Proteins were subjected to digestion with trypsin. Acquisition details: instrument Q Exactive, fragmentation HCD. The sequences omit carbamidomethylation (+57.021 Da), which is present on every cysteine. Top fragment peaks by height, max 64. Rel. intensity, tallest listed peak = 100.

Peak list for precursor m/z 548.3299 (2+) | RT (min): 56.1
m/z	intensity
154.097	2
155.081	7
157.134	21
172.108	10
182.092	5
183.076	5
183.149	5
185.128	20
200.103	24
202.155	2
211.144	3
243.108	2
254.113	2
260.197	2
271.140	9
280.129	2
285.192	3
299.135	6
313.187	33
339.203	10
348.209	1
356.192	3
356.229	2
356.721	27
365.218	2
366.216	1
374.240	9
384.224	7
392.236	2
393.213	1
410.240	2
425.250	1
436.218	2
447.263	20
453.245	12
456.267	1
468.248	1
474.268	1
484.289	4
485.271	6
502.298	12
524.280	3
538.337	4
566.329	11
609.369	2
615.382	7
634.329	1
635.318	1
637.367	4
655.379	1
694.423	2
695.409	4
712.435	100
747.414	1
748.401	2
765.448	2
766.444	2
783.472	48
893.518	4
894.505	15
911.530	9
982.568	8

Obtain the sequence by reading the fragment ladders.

The precursor sits at m/z 548.3299 with charge 2+, so the neutral mass is 1094.645 Da.

The y series is read from the C-terminus and starts from water plus a proton (19.018):
y2 260.197: +241.179 = tentatively K + L/I, order unknown
y3 374.240: +114.043 = N
y4 502.298: +128.058 = Q
y5 615.382: +113.084 = L/I
y6 712.435: +97.053 = P
y7 783.472: +71.037 = A
y8 911.530: +128.058 = Q
y9 982.568: +71.038 = A
Gap between the last y ion and the whole peptide (MH+): 113.08 = L/I

For the b series, read from the N-terminus and start from a proton (1.007):
b2 185.128: +184.121 = tentatively A + L/I, order unknown
b3 313.187: +128.059 = Q
b4 384.224: +71.037 = A

Combined: LAQAPLQN<gap 241.179>. These steps give only the mass of each gap. Read L as L or I.

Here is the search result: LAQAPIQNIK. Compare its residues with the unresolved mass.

241.179 Da is IK, whose residues add up to 241.179.
Total: 1094.645 Da calculated, 1094.645 Da from the precursor.

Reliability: almost certain
Interpreted peaks: y2+ 260.20; y3+ 374.24; y4+ 502.30; y5+ 615.38; y6+ 712.44; y6++ 356.72; y7+ 783.47; y7++ 392.24; y8+ 911.53; y8++ 456.27; y9+ 982.57; b2+ 185.13; b3+ 313.19; b4+ 384.22; y3-H2O+ 356.23; y4-H2O+ 484.29; y4-NH3+ 485.27; y6-NH3+ 695.41; y6-NH3++ 348.21; y7-NH3+ 766.44; y8-NH3+ 894.51; b4-H2O+ 366.22; a2+ 157.13; a3+ 285.19; internal-AQ-CO 172.11; internal-PI-CO 183.15; internal-AQ 200.10; internal-PI 211.14; internal-QN 243.11; internal-AQA 271.14; internal-PIQ 339.20; internal-IQN 356.19; internal-QAPI 410.24; internal-PIQN 453.25; internal-PIQNI 566.33